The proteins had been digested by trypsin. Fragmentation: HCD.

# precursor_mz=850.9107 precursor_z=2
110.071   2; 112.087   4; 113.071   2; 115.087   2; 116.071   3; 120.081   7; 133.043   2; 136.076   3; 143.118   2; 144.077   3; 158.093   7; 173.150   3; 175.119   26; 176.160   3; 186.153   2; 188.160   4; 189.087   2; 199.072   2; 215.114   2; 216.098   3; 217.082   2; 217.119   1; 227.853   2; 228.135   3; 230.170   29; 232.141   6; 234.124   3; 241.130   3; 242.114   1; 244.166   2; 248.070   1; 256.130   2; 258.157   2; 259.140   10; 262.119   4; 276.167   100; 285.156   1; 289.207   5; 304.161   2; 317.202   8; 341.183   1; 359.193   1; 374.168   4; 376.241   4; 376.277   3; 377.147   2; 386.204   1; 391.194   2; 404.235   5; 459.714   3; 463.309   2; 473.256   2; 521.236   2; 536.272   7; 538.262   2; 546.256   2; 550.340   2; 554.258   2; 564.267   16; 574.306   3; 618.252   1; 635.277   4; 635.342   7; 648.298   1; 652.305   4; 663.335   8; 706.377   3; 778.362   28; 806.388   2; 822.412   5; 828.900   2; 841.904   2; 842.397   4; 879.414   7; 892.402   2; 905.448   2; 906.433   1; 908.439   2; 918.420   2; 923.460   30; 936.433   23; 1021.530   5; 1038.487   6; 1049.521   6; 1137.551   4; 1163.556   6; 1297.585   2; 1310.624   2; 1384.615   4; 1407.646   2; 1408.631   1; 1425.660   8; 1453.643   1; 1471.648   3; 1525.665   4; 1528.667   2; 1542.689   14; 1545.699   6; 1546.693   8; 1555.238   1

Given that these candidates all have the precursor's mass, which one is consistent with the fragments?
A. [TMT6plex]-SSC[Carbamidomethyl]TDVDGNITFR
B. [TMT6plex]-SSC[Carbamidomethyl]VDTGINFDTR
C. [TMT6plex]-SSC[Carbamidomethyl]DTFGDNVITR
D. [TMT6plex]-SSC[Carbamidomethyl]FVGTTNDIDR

B.

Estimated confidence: 99%
Peaks accounted for:
y1 175.12
y2 276.17
y3 391.19
y4 538.26
y5 652.31
y7 822.41
y8 923.46
y9 1038.49
y10 1137.55
y11 1297.59
y12 1384.62
b1 317.20
b2 404.24
b3 564.27
b4 663.34
b5 778.36
b6 879.41
b7 936.43
b8 1049.52
b9 1163.56
b10 1310.62
b11 1425.66
y1-NH3 158.09
y2-H2O 258.16
y2-NH3 259.14
y3-NH3 374.17
y4-NH3 521.24
y5-NH3 635.28
y8-H2O 905.45
y8-NH3 906.43
b3-H2O 546.26
b7-H2O 918.42
b11-H2O 1407.65
b11-NH3 1408.63
a1 289.21
a2 376.24
a3 536.27
a4 635.34
a7 908.44
p-H2O^2+ 841.90
p-NH3^2+ 842.40
internal-DT-CO 189.09
internal-DT-H2O 199.07
internal-DT 217.08
internal-IN 228.14
internal-NF-CO 234.12
internal-SC[Carbamidomethyl] 248.07
internal-NF 262.12
internal-GIN 285.16
internal-NFD 377.15
internal-TGIN 386.20
immonium R-NH3 112.09
immonium F 120.08
immonium C(cam) 133.04
cleaved tag 230.17